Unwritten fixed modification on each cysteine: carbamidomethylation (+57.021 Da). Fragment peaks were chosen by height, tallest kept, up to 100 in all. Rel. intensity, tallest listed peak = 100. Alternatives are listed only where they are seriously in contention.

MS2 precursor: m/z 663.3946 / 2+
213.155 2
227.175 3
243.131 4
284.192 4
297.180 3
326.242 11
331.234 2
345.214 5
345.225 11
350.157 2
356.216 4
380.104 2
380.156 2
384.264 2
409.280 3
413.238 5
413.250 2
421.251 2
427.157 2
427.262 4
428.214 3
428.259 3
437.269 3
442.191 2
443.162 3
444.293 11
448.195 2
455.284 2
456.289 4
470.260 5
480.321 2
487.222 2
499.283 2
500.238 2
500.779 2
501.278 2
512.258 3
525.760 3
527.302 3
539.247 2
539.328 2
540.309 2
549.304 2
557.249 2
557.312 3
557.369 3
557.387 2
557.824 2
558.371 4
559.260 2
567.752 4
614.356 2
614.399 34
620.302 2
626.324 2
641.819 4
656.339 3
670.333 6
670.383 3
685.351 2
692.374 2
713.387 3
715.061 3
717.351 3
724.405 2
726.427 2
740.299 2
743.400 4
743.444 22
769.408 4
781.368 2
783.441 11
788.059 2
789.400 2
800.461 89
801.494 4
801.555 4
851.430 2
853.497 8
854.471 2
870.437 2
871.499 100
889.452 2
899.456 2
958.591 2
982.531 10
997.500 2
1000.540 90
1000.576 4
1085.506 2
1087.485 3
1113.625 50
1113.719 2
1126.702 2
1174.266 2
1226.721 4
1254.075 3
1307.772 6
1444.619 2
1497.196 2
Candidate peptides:
1. VLLEAGEGLVGLR (very strong)
Modified residues: none; Calculated monoisotopic mass: 1324.7715 Da; Mass error: +2.4 ppm; Intensity explained: 71%; Bonds covered: 10 of 12; Stretches of unproven order: G11-R13
Peak annotations:
y3 345.225
y4 444.293
y5 557.369
y6 614.399
y7 743.444
y8 800.461
y9 871.499
y10 1000.540
y10++ 500.779
y11 1113.625
y11++ 557.312
y12 1226.721
b3 326.242
b4 455.284
b8 769.408
y4-NH3 427.262
y7-NH3 726.427
y8-NH3 783.441
y9-H2O 853.497
y9-NH3 854.471
y10-H2O 982.531
b4-H2O 437.269
internal LL 227.175
internal LLE 356.216
y10++ M+1 501.278

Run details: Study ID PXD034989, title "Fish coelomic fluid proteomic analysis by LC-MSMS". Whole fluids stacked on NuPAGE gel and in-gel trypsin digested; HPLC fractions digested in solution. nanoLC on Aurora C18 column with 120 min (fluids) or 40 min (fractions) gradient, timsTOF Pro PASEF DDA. Protease: trypsin. The instrument was timsTOF Pro.